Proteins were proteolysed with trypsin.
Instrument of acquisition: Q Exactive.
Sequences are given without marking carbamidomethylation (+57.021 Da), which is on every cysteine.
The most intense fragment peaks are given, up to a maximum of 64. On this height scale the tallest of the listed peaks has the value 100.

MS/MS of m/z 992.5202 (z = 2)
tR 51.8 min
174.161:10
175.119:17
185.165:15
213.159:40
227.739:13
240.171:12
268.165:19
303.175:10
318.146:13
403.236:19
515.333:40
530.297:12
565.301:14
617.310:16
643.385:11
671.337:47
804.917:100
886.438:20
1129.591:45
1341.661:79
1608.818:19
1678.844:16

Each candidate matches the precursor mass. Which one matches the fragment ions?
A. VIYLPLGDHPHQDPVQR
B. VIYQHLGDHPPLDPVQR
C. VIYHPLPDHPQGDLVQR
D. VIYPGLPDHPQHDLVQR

VIYPGLPDHPQHDLVQR, labeled D. Matched b and y ions stand at 6 for A, 6 for B, 7 for C and 13 for D.

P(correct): 99%
Ions assigned: 175.119 [y1], 185.165 [a2], 213.159 [b2], 268.165 [int(PGL)], 303.175 [y2], 318.146 [int(YPG)], 515.333 [y4], 530.297 [b5], 565.301 [y9(2+)], 643.385 [b6], 671.337 [y11(2+)], 804.917 [y14(2+)], 886.438 [y15(2+)], 1129.591 [y9], 1341.661 [y11], 1608.818 [y14]